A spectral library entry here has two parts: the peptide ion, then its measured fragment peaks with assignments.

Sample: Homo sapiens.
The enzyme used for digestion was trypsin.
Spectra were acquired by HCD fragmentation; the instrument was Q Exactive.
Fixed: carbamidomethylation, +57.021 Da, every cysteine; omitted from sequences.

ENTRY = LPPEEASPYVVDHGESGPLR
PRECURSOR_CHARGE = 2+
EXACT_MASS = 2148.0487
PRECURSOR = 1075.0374
# mz|abundance|ion
175.119|106|y1
183.149|254|a2
195.113|43|internal PP
199.109|48|internal PE-CO
211.144|174|b2
227.103|88|internal PE
242.150|50|
259.093|25|internal EE
261.123|41|internal PY
296.161|15|
308.196|15|b3
313.187|37|
324.156|113|internal PPE
356.146|125|internal PEE
360.191|35|internal PYV
385.255|25|y3
390.210|124|
425.205|62|
427.184|80|internal PEEA
437.239|15|b4
441.173|25|
442.277|36|y4
453.199|243|internal PPEE
496.249|66|
514.213|73|internal PEEAS
524.236|188|internal PPEEA
529.309|138|y5
535.263|37|
538.287|26|a5
541.261|14|
566.280|36|b5
574.287|31|internal PYVVD
583.280|49|
593.258|100|
609.325|72|a6
611.267|233|internal PPEEAS
637.319|56|b6
658.354|29|y6
667.309|30|
678.337|25|
696.357|67|a7
698.347|27|y7-NH3
706.341|62|b7-H2O
713.363|104|y13(2+)
715.374|142|y7
724.356|74|b7
725.349|29|
732.362|118|
756.880|61|y14(2+)
792.395|41|y15(2+)
830.351|28|
834.422|31|y8-H2O
835.405|39|y8-NH3
843.388|28|
852.433|1000|y8
856.914|14|y16(2+)
857.405|32|
871.383|31|
873.396|34|
942.445|25|
943.452|28|
950.437|25|y9-NH3
960.955|28|y18-H2O(2+)
961.472|47|
967.461|189|y9
969.963|147|y18(2+)
999.437|25|
1009.489|65|y19-H2O(2+)
1009.985|101|y19-NH3(2+)
1018.491|612|y19(2+)
1019.969|43|
1034.134|28|
1034.457|33|
1039.803|29|
1040.140|24|
1040.468|32|
1040.800|33|
1049.493|15|y10-NH3
1066.528|237|y10
1087.498|15|
1104.531|98|
1134.534|15|
1165.598|107|y11
1184.547|62|
1321.587|25|
1328.662|75|y12
1365.642|15|
1373.622|23|
1407.711|37|y13-H2O
1408.696|66|y13-NH3
1410.651|34|
1425.714|715|y13
1494.748|22|y14-H2O
1512.746|247|y14
1583.782|169|y15
1712.826|90|y16
1841.864|59|y17
1920.906|38|y18-H2O
1921.909|60|y18-NH3
1938.928|407|y18
Probability correct: 0.99

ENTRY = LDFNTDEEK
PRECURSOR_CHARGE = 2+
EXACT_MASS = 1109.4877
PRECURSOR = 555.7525
# mz|abundance|ion
81.071|14|
84.045|65|imm E-H2O
84.082|485|imm K-NH3
86.097|1000|imm L/I
87.056|65|imm N
88.040|14|imm D
92.017|17|
101.072|18|
101.108|15|imm K
102.056|79|imm E
102.092|18|
110.072|177|
115.021|10|
120.081|659|imm F
123.117|78|
129.103|423|y1-H2O
130.087|172|y1-NH3
134.994|14|
136.076|76|
140.144|160|
143.118|14|
147.113|227|y1
155.082|15|
156.102|19|
157.134|36|
158.964|116|
165.103|16|
166.159|17|
169.097|14|
171.076|16|
173.129|11|
175.086|10|
175.119|72|
178.054|15|
183.113|190|
201.124|369|a2
201.143|15|
210.026|79|
211.108|28|b2-H2O
216.099|37|internal NT
216.123|70|
217.082|32|internal TD
226.119|30|
229.099|13|
229.119|146|b2
231.150|13|
234.124|11|internal FN-CO
235.107|80|internal DF-CO
240.135|16|
245.077|33|internal DE
251.151|15|
258.144|77|y2-H2O
259.092|16|internal EE
260.197|19|
261.157|19|
262.119|60|internal FN
263.102|28|internal DF
276.157|48|y2
294.181|12|
297.120|11|
298.202|122|
314.146|10|
324.131|39|
330.183|11|
341.244|215|
346.126|33|internal TDE
347.228|15|
374.122|11|internal DEE
387.187|76|y3-H2O
405.198|42|y3
408.228|10|
423.323|18|
437.214|15|
441.334|36|
441.756|10|
446.296|15|
460.176|28|
475.168|13|internal TDEE
488.783|11|
492.193|11|
503.786|55|
520.226|50|y4
534.232|33|
536.280|16|
546.806|12|
572.279|10|
621.270|79|y5
647.315|12|
696.446|13|
718.288|43|y6-NH3
735.316|93|y6
744.352|11|
746.382|13|
772.368|10|
816.402|12|
882.372|102|y7
997.407|65|y8
Probability correct: 0.99

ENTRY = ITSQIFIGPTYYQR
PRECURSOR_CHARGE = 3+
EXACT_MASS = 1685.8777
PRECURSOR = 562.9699
# mz|abundance|ion
120.081|1000|imm F
127.087|109|internal GP-CO
129.066|47|
129.103|158|
130.065|23|
130.086|93|
136.076|459|imm Y
142.123|93|
143.118|50|internal IG-CO
147.113|109|
155.082|90|internal GP
158.093|62|y1-NH3
159.092|53|
169.134|24|
171.076|42|
171.113|164|internal IG
175.119|336|y1
181.061|46|
181.097|139|internal PT-H2O
183.149|39|
187.145|247|a2
197.129|84|b2-H2O
198.088|51|internal SQ-H2O
199.072|26|
199.107|80|internal PT
199.181|40|
201.124|49|
214.155|77|internal QI-CO
215.140|263|b2
216.098|405|internal SQ
218.151|36|
228.134|47|
233.165|210|internal IF-CO
237.124|56|internal TY-CO
238.119|72|internal GPT-H2O
242.151|74|internal QI
247.109|42|internal TY-H2O
256.129|74|internal GPT
261.160|193|internal IF
265.118|42|internal TY
268.141|59|
269.124|47|
281.126|36|
284.161|63|b3-H2O
286.152|131|y2-NH3
292.128|75|internal YQ
299.137|125|internal TSQ-H2O
301.187|46|
303.177|149|y2
306.120|25|
317.146|158|internal TSQ
319.197|49|
321.131|49|
329.183|145|internal SQI
344.160|61|
373.185|41|
390.210|57|
391.198|23|
401.181|24|
402.235|51|a4
404.205|77|
412.220|129|b4-H2O
414.205|83|y6(2+)
430.230|322|b4
432.191|56|
438.176|25|
449.215|83|y3-NH3
466.241|299|y3
501.314|39|
525.305|25|b5-H2O
543.318|132|b5
549.305|104|
551.259|25|
559.293|43|
574.277|50|
577.298|54|
612.275|64|y4-NH3
629.305|462|y4
662.389|42|a6
666.283|75|
673.368|24|
690.379|54|b6
712.342|43|y5-H2O
713.345|44|
730.353|470|y5
740.340|42|
779.364|73|
809.395|52|y6-H2O
810.391|61|
827.404|340|y6
829.423|46|
863.416|37|
866.415|156|y7-H2O
880.398|118|
884.427|604|y7
979.503|43|y8-H2O
997.509|145|y8
1126.566|38|y9-H2O
1127.581|41|
1144.583|81|y9
Probability correct: 0.99